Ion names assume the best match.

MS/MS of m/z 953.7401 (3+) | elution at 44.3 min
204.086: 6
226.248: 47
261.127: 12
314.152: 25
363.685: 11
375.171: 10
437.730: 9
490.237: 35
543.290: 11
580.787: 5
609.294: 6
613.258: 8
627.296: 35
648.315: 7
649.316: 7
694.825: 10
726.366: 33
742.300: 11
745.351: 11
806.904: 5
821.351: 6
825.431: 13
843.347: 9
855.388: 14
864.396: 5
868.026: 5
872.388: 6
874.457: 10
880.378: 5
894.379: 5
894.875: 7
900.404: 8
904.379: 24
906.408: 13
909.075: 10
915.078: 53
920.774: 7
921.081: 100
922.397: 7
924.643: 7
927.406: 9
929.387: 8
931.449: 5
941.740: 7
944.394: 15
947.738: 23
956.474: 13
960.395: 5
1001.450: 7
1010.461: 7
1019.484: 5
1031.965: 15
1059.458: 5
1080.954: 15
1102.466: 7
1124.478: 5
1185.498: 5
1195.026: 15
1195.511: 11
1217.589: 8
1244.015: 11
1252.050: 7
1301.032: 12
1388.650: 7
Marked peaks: 490.24 (y6); 627.30 (y7); 314.15 (y7(2+)); 726.37 (y8); 363.69 (y8(2+)); 825.43 (y9); 956.47 (y10); 580.79 (y12(2+)); 1217.59 (y13); 609.29 (y13(2+)); 1388.65 (y16); 694.83 (y16(2+)); 745.35 (y17(2+)); 1059.46 (y23(2+)); 613.26 (b6); 742.30 (b7); 843.35 (b8); 944.39 (b9); 1102.47 (b11); 1185.50 (b24(2+)); 1010.46 (y23-98(2+)); 921.08 (p-98(3+)); 947.74 (p-18(3+))
Peptide: ASTESHETTGTTS(+79.97)TGGGGGFMVVHGGGGSR
Match confidence: toss-up
Other possibilities: ASTESHETTGTT(+79.97)STGGGGGFMVVHGGGGSR, long shot
The fragments leave the site open.
Precursor neutral mass: 2858.198 Da

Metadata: Material from Arabidopsis thaliana was analysed. Experimental condition: strain: Col-0; genotype: wild type; material: shoot; treatment: abscisic acid (ABA); dose: 50 µM; time: 90 min; extract: phosphopeptide enrichment (HAMMOC). The protease here was trypsin. Fragmentation by HCD; spectra measured on Q Exactive.